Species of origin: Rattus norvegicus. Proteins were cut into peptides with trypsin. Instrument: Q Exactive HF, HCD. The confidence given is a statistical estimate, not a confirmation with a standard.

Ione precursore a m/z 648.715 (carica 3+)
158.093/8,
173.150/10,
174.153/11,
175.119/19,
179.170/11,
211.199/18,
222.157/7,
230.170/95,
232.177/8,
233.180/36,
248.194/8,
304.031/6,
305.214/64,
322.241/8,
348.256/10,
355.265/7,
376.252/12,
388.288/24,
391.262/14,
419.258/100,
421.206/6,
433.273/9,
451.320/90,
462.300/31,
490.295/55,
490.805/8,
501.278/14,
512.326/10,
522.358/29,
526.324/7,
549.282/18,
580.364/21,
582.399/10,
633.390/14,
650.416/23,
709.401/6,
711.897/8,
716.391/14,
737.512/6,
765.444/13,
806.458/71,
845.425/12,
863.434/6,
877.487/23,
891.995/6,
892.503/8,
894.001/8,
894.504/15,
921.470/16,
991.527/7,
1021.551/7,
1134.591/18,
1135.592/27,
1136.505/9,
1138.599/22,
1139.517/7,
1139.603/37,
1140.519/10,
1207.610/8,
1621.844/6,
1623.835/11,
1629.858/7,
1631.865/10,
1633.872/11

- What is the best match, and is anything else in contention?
  1. [+304.2071]-K[+304.2071]GEGAQN[+0.9840]QAK[+304.2071], probability 0.99

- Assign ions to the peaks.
  451.32 y1 +K[+304.2071]; 522.36 y2 +A; 650.42 y3 +Q; 765.44 y4 +N[+0.9840]; 1021.55 y7 +GAQ; 737.51 b1 +[+304.2071]-K[+304.2071]; 490.81 b4++ +GEG; 526.32 b5++ +A; 711.90 b8++ +QN[+0.9840]Q; 633.39 y3-NH3; 305.21 whole tag

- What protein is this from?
  Ribosome-binding protein 1 (Rrbp1, F1M853), residues 210 to 219.